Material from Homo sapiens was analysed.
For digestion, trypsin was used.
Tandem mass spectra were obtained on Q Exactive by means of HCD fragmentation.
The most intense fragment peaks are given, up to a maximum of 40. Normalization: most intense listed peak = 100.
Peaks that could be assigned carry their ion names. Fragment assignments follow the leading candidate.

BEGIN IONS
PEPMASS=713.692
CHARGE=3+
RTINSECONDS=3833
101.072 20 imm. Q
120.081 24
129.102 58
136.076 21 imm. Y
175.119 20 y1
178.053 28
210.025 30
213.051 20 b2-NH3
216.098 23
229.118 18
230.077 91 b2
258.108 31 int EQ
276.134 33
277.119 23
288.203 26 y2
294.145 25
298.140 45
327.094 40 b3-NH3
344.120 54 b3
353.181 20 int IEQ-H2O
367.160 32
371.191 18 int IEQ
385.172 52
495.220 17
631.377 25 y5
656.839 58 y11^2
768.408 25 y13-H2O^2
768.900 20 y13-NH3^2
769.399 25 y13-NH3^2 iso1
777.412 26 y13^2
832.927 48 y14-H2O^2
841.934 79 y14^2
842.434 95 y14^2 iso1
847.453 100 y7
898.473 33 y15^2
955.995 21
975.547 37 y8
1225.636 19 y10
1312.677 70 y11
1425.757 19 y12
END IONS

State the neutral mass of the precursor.
The neutral mass is 2138.054 Da, from (m/z − 1.00728) × 3.

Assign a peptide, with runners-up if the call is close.
DNNIEQISSYKSEITELR
Estimated confidence: very strong

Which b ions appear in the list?
b2 and b3.

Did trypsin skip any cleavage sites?
1 missed, following K11.